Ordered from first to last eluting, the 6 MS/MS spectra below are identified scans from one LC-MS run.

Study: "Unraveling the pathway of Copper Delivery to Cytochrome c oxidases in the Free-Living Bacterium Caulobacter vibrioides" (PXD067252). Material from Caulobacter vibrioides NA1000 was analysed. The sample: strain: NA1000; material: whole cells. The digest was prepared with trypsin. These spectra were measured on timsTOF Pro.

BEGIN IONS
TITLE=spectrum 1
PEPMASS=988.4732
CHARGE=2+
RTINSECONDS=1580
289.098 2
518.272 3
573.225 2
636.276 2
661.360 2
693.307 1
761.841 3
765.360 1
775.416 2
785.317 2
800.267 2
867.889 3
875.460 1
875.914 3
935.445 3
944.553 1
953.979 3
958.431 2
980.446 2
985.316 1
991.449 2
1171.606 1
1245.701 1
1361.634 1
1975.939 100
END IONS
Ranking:
1) LKPDYSEAHC[Carbamidomethyl]NLGC[Carbamidomethyl]ALK - highly likely
Precursor error: +1.4 ppm
Taxon: Caulobacter vibrioides
Observed mass: 1974.932 Da
Identified fragments: 661.360 is y(6); 775.416 is y(7); 935.445 is y(8); 761.841 is y(13)^2; 867.889 is y(15)^2; 1975.939 is precursor

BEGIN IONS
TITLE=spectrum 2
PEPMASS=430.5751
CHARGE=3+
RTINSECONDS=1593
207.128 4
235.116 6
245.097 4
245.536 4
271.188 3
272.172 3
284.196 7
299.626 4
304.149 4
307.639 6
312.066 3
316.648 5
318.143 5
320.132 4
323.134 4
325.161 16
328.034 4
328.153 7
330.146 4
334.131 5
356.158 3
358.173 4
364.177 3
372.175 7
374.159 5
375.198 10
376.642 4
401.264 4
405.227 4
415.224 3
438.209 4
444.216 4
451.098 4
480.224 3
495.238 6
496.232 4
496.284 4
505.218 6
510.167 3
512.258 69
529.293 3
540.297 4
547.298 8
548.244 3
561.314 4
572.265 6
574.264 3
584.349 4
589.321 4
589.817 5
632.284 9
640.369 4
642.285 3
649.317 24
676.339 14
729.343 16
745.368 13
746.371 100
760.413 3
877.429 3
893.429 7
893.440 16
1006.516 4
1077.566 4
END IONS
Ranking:
1) IVALFPHHAER - almost certain
Precursor error: -0.4 ppm
Taxon: Caulobacter vibrioides
Observed mass: 1288.703 Da
Identified fragments: 375.198 is y(3); 512.258 is y(4); 649.317 is y(5); 325.161 is y(5)^2; 746.371 is y(6); 893.440 is y(7); 1006.516 is y(8); 1077.566 is y(9); 284.196 is b(3); 358.173 is y(3)-NH3; 495.238 is y(4)-NH3; 632.284 is y(5)-NH3; 316.648 is y(5)-NH3^2; 729.343 is y(6)-NH3

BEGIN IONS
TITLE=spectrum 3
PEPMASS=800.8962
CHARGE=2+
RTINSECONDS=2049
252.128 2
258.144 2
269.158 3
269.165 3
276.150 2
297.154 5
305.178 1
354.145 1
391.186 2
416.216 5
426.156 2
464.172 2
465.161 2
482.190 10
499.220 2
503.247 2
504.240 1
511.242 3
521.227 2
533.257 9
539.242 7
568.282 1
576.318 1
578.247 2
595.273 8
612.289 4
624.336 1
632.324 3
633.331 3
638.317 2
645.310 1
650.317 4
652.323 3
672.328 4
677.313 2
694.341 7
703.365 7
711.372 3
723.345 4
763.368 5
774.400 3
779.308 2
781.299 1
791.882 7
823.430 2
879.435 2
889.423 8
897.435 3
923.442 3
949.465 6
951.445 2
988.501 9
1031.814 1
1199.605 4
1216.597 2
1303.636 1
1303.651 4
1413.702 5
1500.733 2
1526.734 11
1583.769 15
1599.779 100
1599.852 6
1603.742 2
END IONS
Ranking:
1) WAGSHIAVEFSPDGK - highly likely
Precursor error: +6.1 ppm
Taxon: Caulobacter vibrioides
Observed mass: 1599.778 Da
Identified fragments: 416.216 is y(4); 503.247 is y(5); 650.317 is y(6); 949.465 is y(9); 1199.605 is y(11); 672.328 is y(13)^2; 539.242 is b(5); 652.323 is b(6); 521.227 is b(5)-H2O; 511.242 is a(5); 791.882 is precursor-H2O^2

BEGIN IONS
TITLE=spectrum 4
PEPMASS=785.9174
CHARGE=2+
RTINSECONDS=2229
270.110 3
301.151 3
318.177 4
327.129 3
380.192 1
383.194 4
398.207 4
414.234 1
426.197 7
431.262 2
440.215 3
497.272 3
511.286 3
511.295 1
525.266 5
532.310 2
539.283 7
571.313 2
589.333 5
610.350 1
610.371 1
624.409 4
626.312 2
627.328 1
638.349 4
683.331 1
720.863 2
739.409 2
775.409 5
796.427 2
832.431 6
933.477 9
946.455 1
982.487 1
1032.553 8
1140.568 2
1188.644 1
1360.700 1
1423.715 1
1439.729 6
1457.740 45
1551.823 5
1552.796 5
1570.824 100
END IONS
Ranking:
1) IPGDGVVTGWGTINGK - almost certain
Precursor error: +3.3 ppm
Taxon: Caulobacter vibrioides
Observed mass: 1569.820 Da
Identified fragments: 318.177 is y(3); 431.262 is y(4); 532.310 is y(5); 589.333 is y(6); 775.409 is y(7); 832.431 is y(8); 933.477 is y(9); 1032.553 is y(10); 1188.644 is y(12); 1360.700 is y(14); 1457.740 is y(15); 383.194 is b(4); 440.215 is b(5); 539.283 is b(6); 638.349 is b(7); 739.409 is b(8); 796.427 is b(9); 982.487 is b(10); 1140.568 is b(12); 301.151 is y(3)-NH3; 414.234 is y(4)-NH3; 571.313 is y(6)-H2O; 1439.729 is y(15)-H2O; 720.863 is y(15)-NH3^2; 511.286 is a(6); 1570.824 is precursor; 270.110 is int PGD; 327.129 is int PGDG; 426.197 is int PGDGV; 525.266 is int PGDGVV

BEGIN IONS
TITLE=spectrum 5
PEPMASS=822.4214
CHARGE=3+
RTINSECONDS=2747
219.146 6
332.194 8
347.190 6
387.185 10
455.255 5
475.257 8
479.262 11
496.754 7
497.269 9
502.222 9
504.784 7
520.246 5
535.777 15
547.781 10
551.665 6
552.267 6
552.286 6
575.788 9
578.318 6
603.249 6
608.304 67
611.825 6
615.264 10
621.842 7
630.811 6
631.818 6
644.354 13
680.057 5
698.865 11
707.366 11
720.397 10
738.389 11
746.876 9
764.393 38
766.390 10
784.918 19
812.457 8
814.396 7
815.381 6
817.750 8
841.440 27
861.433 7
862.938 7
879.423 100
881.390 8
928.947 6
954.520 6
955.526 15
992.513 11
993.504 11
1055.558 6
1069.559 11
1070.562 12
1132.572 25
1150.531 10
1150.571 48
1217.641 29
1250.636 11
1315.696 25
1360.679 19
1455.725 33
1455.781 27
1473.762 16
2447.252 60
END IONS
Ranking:
1) AKDGDQLLIDFVGTIDGVEFAGGK - almost certain
Precursor error: -2.5 ppm
Taxon: Caulobacter vibrioides
Observed mass: 2464.242 Da
Identified fragments: 332.194 is y(4); 479.262 is y(5); 608.304 is y(6); 707.366 is y(7); 764.393 is y(8); 879.423 is y(9); 992.513 is y(10); 496.754 is y(10)^2; 1150.571 is y(12); 575.788 is y(12)^2; 698.865 is y(14)^2; 615.264 is b(6); 841.440 is b(8); 954.520 is b(9); 1069.559 is b(10); 1315.696 is b(12); 1473.762 is b(14); 1132.572 is y(12)-H2O; 1455.725 is b(14)-H2O; 784.918 is b(15)-H2O^2; 387.185 is int GTID; 475.257 is int IDFV; 1070.562 is b(10) isotope

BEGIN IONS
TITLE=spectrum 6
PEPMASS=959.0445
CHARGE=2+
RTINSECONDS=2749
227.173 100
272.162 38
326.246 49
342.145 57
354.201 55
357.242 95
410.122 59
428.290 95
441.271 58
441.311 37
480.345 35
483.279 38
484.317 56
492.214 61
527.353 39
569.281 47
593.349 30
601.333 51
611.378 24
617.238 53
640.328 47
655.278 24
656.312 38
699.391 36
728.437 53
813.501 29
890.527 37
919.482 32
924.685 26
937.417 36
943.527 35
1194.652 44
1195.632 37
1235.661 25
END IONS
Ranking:
1) LIVVEGIYSMIGDVAPLK - highly likely
Precursor error: +2.7 ppm
Taxon: Caulobacter vibrioides
Observed mass: 1916.074 Da
Identified fragments: 428.290 is y(4); 527.353 is y(5); 699.391 is y(7); 943.527 is y(9); 227.173 is b(2); 326.246 is b(3); 611.378 is b(6); 441.271 is int IVVE